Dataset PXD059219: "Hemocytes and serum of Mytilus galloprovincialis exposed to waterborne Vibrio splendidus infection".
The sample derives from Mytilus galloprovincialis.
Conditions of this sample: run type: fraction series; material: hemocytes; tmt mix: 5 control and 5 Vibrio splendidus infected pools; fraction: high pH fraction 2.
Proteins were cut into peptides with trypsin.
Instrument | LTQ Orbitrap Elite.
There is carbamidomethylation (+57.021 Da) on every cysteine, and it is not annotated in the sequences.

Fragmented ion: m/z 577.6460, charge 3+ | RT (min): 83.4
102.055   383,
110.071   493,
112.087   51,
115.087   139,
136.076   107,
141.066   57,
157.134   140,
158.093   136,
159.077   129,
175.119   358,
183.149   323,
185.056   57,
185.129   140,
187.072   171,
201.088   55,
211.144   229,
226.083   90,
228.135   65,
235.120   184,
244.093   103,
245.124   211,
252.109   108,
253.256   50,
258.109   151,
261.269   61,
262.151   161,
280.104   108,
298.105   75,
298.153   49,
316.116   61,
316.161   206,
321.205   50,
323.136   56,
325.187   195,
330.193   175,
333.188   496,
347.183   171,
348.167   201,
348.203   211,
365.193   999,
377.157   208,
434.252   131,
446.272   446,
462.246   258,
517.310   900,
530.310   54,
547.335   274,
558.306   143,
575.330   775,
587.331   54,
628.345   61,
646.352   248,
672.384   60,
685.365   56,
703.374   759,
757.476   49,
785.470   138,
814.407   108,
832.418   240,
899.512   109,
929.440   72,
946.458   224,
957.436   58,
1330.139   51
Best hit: LNHPLPLNEGEALASR [99%]
Share of listed intensity explained: 90%; Bond coverage: 14 of 15; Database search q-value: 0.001; Species: Mytilus galloprovincialis; Order taken from the database: L1-N2
Ions assigned: b3 (365.19), y5 (517.31), b5 (575.33), y7 (703.37), y3 (333.19), immonium H (110.07), y4 (446.27), immonium E (102.06), y1 (175.12), int(PL-CO) (183.15), a5 (547.34), b4 (462.25), y6 (646.35), y8 (832.42), int(PL) (211.14), y9 (946.46), y2-NH3 (245.12), int(HPL) (348.20), y3-NH3 (316.16), b3-NH3 (348.17), int(PLN) (325.19), int(HP) (235.12), int(EG) (187.07), b3-H2O (347.18), y2 (262.15), int(GEA) (258.11), b5-NH3 (558.31), int(AL-CO) (157.13), int(AL) (185.13), b7 (785.47), y1-NH3 (158.09), a4 (434.25), int(AS) (159.08), b8 (899.51), int(NH) (252.11), y8-H2O (814.41), int(NE) (244.09), int(NE-H2O) (226.08), int(EGE-H2O) (298.11), y9-NH3 (929.44), b2 (228.14), y6-H2O (628.35), int(EGE) (316.12), b6 (672.38), int(AS-H2O) (141.07), y7-H2O (685.37), int(EA) (201.09), immonium R-NH3 (112.09), a7 (757.48)